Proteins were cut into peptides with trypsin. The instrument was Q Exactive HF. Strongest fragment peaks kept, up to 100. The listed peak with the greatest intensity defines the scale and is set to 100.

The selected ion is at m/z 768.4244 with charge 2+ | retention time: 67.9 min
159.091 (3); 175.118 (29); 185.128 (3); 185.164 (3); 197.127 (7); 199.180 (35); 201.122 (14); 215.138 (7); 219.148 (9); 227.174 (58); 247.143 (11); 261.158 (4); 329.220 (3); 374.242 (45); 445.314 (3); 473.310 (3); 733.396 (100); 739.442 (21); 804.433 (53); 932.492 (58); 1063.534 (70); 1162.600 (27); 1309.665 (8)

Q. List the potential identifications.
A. LLFVMQAPVSGFAR
How sure: near certain, 99%

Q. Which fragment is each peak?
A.
mz,ion
175.12,y1
197.13,PV internal
199.18,a2
219.15,FV-CO internal
227.17,b2
247.14,FV internal
261.16,LF internal
374.24,b3
445.31,a4
473.31,b4
733.40,y7
804.43,y8
932.49,y9
1063.53,y10
1162.60,y11
1309.67,y12

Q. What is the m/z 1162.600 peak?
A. The peak at m/z 1162.600 is assigned to y11, which represents the last 11 residues (VMQAPVSGFAR), charge 1+.

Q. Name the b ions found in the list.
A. b2, b3 and b4.

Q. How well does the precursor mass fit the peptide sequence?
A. The calculated value is m/z 768.4238, and the resulting error is +0.8 ppm.